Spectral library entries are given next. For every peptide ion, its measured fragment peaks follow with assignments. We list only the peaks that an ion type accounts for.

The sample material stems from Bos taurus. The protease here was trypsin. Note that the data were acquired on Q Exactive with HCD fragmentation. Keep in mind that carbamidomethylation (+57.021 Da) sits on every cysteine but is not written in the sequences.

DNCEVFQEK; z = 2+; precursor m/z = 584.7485
147.113 <403> y1
212.067 <160> b2-H2O
213.051 <174> b2-NH3
230.077 <372> b2
258.146 <239> y2-H2O
276.157 <188> y2
386.205 <176> y3-H2O
387.188 <279> y3-NH3
389.151 <142> internal-CEV
390.109 <175> b3
404.212 <216> y3
470.217 <149> y7++
502.129 <169> b4-NH3
551.282 <999> y4
650.351 <772> y5
779.394 <494> y6
939.416 <503> y7
Conf.: near certain, 99%

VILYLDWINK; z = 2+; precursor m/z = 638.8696
147.113 <113> y1
159.092 <71> Imm-W
185.165 <999> a2
199.182 <111> internal-IL-CO
201.123 <157> internal-LD-CO
213.160 <667> b2
227.176 <87> internal-IL
228.135 <43> internal-IN
229.119 <108> internal-LD
249.159 <198> internal-LY-CO
261.156 <227> y2
277.156 <102> internal-LY
302.115 <49> internal-DW
326.244 <169> b3
374.240 <117> y3
390.239 <42> internal-ILY
392.181 <50> internal-YLD
415.197 <98> internal-LDW
505.266 <66> internal-LYLD
560.320 <176> y4
578.265 <77> internal-YLDW
675.347 <218> y5
788.430 <337> y6
951.495 <479> y7
1064.581 <672> y8
Conf.: near certain, 99%

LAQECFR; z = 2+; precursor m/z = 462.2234
157.133 <482> a2
175.119 <537> y1
185.128 <306> b2
322.187 <205> y2
361.157 <420> y5-H2O++
482.220 <324> y3
611.260 <617> y4
722.296 <250> y5-NH3
739.319 <999> y5
810.354 <727> y6
Conf.: near certain, 99%

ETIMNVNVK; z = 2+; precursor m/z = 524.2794
147.113 <493> y1
203.103 <133> a2
213.087 <259> b2-H2O
231.097 <153> b2
246.182 <136> y2
326.170 <242> b3-H2O
359.174 <136> internal-IMN
360.224 <228> y3
459.295 <234> y4
556.316 <88> y5-NH3
573.338 <725> y5
687.349 <115> y6-NH3
704.376 <999> y6
817.464 <306> y7
Conf.: near certain, 99%